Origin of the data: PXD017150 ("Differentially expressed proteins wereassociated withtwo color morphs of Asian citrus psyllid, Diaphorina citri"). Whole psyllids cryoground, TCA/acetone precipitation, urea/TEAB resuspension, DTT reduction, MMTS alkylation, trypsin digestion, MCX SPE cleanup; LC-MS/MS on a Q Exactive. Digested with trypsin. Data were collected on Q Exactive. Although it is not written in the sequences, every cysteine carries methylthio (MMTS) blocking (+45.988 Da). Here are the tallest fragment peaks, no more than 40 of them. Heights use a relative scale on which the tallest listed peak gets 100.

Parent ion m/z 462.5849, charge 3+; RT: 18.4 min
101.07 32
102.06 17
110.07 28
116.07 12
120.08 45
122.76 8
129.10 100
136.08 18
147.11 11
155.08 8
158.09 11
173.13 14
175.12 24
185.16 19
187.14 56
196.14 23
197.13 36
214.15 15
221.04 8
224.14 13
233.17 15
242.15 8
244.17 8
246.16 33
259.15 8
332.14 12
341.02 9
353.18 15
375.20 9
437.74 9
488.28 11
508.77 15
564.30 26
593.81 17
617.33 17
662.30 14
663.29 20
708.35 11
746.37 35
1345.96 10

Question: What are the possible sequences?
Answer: QLQAAKEELEAR
Certainty: 99%
Lower-ranked matches: nothing close

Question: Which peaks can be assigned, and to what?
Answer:
| m/z | ion |
|---|---|
| 746.37 | y6 |
| 246.16 | y2 |
| 101.07 | a1 |
| 564.30 | y10-NH3++ |
| 175.12 | y1 |
| 102.06 | immonium E |
| 617.33 | y5 |
| 508.77 | y9++ |
| 353.18 | b3-NH3 |
| 214.15 | a2 |
| 224.14 | b2-H2O |
| 158.09 | y1-NH3 |
| 488.28 | y4 |
| 437.74 | y7++ |
| 375.20 | y3 |
| 242.15 | b2 |

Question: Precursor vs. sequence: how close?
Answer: m/z calculated: 462.5843. Resulting error: +1.3 ppm.

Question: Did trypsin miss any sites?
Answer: Missed cleavages: 1; C-terminal to K6.